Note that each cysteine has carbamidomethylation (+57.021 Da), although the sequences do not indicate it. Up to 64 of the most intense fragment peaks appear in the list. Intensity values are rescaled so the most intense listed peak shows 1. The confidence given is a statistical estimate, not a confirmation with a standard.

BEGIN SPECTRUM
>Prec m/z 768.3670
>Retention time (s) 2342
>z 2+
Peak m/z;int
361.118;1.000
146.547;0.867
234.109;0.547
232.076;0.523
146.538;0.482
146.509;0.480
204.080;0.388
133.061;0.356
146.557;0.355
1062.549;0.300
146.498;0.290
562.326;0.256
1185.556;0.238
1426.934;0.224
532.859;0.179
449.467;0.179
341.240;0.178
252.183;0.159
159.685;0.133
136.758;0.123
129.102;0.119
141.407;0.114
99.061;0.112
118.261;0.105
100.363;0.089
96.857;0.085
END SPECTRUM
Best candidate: CAELEEELKTVTN 99%
Modified residues: only the fixed ones
Chemical formula: C63H106N16O26S
Theoretical neutral mass: 1534.7185 Da
Mass error: +0.6 ppm
Share of listed intensity explained: 46%
Cleavages seen: 6 of 12
Measured neutral mass: 1534.719 Da
Order not fixed by the main ion series: C1-A2, E5-L8, K9-V11
Interpreted peaks: [(133.06, "y1"), (204.08, "a2"), (232.08, "b2"), (234.11, "y2"), (361.12, "b3"), (562.33, "y5"), (1062.55, "y9"), (1185.56, "b10-H2O")]

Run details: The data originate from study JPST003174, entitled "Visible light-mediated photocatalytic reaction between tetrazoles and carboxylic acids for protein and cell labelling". Recorded for this sample: material: aldolase protein. Protein digestion was performed with trypsin. Fragmentation mode: HCD.